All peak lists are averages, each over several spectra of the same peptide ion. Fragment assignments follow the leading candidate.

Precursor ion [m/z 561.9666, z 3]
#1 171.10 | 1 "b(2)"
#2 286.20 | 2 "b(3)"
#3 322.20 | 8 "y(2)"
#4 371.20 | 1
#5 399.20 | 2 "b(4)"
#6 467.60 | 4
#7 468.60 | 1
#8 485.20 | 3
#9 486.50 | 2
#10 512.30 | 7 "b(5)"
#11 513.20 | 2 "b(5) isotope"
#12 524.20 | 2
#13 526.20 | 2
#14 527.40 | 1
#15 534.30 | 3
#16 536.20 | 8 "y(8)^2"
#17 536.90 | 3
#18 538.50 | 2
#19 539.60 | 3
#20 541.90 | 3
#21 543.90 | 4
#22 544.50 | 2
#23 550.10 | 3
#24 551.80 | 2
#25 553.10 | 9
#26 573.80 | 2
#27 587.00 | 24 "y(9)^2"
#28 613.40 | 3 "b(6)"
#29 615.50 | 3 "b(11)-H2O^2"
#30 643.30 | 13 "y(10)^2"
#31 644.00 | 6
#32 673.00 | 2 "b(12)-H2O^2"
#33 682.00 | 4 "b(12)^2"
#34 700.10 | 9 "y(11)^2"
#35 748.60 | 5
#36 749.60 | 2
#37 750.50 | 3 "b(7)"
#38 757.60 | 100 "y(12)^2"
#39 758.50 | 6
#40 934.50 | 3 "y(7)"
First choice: AVDLLTHPWITDFR
Conf.: 0.99
Not ruled out: none found
Formula: C79H118N20O21; Calculated mass: 1682.8780 Da; Intensity explained: 73%; Protein match: MAP kinase kinase kinase wis4 (wis4, O14299); Species: Schizosaccharomyces pombe; Order not shown by the fragments: A1-V2, P8-D12, F13-R14

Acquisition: Species sampled: Schizosaccharomyces pombe. Peptide fragmentation: CID. Fragment tolerance: 0.5 m/z.